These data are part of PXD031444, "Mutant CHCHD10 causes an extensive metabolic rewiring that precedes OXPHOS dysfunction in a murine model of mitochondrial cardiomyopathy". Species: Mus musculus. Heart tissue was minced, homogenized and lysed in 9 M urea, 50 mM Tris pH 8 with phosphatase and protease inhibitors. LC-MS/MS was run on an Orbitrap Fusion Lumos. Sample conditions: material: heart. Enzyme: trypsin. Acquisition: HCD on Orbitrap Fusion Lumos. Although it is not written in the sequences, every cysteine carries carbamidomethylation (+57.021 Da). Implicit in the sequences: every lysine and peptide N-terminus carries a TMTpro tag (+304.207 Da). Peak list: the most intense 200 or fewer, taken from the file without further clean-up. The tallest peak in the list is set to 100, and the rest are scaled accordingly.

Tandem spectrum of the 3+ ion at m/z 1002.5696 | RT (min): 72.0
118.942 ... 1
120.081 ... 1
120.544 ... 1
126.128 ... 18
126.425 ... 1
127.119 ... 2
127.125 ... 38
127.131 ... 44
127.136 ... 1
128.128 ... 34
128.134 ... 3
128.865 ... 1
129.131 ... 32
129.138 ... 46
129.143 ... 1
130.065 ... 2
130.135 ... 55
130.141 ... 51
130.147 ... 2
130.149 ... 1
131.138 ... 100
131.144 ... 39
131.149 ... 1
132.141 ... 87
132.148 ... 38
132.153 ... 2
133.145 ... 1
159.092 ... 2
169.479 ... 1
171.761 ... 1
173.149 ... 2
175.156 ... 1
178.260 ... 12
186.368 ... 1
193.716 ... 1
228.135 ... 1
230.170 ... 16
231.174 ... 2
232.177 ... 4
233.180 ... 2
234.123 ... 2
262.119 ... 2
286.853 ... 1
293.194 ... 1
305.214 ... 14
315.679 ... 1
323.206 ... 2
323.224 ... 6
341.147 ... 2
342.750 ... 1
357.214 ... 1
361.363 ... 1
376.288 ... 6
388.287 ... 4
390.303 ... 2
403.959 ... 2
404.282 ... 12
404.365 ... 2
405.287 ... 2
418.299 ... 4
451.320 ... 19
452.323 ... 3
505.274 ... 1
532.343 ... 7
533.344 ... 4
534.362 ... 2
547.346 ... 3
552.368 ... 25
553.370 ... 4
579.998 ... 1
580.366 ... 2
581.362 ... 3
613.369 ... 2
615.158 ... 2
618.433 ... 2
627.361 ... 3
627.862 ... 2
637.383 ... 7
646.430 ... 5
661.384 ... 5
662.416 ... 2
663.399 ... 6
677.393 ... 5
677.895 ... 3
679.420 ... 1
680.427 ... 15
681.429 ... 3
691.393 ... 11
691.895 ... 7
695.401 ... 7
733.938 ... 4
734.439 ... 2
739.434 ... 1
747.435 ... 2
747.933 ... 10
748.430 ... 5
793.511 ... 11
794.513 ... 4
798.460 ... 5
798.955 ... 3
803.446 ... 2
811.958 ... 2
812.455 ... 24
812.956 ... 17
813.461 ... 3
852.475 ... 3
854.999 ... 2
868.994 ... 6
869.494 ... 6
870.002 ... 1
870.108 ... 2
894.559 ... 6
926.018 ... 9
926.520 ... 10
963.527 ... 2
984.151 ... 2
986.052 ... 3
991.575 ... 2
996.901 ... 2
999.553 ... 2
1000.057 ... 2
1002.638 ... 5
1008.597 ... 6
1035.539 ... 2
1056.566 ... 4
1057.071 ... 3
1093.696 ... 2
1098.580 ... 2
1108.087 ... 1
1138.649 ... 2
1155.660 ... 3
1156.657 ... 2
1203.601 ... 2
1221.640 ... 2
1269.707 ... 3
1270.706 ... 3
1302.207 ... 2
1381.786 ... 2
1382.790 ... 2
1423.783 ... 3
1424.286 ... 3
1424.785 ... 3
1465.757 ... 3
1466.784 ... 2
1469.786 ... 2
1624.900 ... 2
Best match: VQEKCQLEINFNTLQTK
Assignment confidence: secure
Lower-ranked matches: none
Precursor mass error: +1.1 ppm
Share of listed intensity explained: 83%
Bonds covered: 16 of 16
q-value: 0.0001
Peak identities: tag reporter 131.138, tag reporter 132.141, tag reporter 130.135, tag reporter 130.141, tag reporter 129.138, tag reporter 127.131, tag reporter 131.144, tag reporter 132.148, tag reporter 127.125, tag reporter 128.128, tag reporter 129.131, y2 552.368, b8(2+) 812.455, y1 451.320, tag reporter 126.128, b8(2+) iso1 812.956, y3 680.427, tag ion 305.214, b1 404.282, y4 793.511, b6(2+) 691.393, b10(2+) iso1 926.520, b7(2+) 747.933, b10(2+) 926.018, b6(2+) iso1 691.895, b2 532.343, y6 1008.597, y5 894.559, b9(2+) 868.994, b9(2+) iso1 869.494, y3-NH3 663.399, a1 376.288, b7(2+) iso1 748.430, b3 661.384, b12(2+) 1056.566, y4 iso1 794.513, y2 iso1 553.370, b2 iso1 533.344, tag reporter 128.134, b12(2+) iso1 1057.071, b8(2+) iso2 813.461, y8 1269.707, y7 1155.660, y3 iso1 681.429, b5(2+) 627.361, y1 iso1 452.323, b4(2+) 547.346, y8 iso1 1270.706, internal NF 262.119, b1 iso1 405.287, y3-H2O 662.416, y9 1382.790, b13-NH3(2+) 1098.580, tag reporter 130.147, b11(2+) 999.553, b6 1381.786, tag reporter 132.153, b11(2+) iso1 1000.057, b4 1093.696, y7 iso1 1156.657, y6-NH3 991.575, tag reporter 127.119, precursor-NH3(3+) 996.901, internal NF-CO 234.123, b5(2+) iso1 627.862, y2-H2O 534.362, y7-NH3 1138.649, b8-H2O(2+) 803.446, immonium F 120.081, b9(2+) iso2 870.002, tag reporter 133.145, internal IN 228.135, tag reporter 129.143, tag reporter 131.149, tag reporter 127.136